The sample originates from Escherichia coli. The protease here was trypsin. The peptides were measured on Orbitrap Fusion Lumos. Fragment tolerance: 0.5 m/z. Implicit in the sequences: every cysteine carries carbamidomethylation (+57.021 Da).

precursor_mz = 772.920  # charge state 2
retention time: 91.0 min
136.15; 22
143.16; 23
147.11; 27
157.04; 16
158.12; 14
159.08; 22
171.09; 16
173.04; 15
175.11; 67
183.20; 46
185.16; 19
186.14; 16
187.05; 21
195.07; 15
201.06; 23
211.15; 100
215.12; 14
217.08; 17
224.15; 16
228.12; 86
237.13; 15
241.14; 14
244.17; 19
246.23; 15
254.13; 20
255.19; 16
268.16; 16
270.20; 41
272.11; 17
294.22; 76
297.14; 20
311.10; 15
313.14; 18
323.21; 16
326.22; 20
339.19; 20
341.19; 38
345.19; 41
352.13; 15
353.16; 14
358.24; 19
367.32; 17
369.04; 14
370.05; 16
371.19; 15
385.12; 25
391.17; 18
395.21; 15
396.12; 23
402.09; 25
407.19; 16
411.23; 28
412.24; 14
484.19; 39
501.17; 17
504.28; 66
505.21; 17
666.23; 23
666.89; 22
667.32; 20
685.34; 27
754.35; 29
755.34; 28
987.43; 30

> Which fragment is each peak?
147.11 [y1]; 211.15 [b2-NH3]; 228.12 [b2]; 294.22 [y2]; 313.14 [a3]; 323.21 [b3-H2O]; 341.19 [b3]; 395.21 [b4-NH3]; 407.19 [y3]; 412.24 [b4]; 504.28 [y4]; 505.21 [y4 13C]; 987.43 [y9-NH3]

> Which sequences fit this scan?
VKIAEVDGNDPLFK
How sure: almost certain, 99%
Alternative assignments: none close

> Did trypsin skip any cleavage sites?
No cut occurred after K2, so the count is 1.

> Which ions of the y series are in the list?
y1, y2, y3 and y4.

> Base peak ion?
What appears at m/z 211.15 is b2-NH3, namely the first 2 residues (VK), charge 1+ after loss of ammonia.